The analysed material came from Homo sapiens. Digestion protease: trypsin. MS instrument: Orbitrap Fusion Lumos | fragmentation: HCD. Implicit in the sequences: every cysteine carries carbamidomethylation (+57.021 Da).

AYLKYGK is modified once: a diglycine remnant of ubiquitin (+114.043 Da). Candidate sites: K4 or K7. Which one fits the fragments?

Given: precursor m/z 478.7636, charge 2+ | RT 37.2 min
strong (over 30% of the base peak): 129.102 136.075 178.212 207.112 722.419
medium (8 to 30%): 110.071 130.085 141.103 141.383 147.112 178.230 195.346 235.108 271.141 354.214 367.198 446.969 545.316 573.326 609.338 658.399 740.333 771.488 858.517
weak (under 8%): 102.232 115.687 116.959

The site is K4, that is, AYLK[+114.0429]YGK. A fit to y1 at 147.112 and y3 at 367.198 is obtained with K4 and not with K7.

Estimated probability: 99%
Fragment assignments: 136.075: Y immonium, 207.112: a2, 129.102: y1-H2O, 722.419: y5, 367.198: y3, 147.112: y1, 609.338: y4, 235.108: b2, 130.085: y1-NH3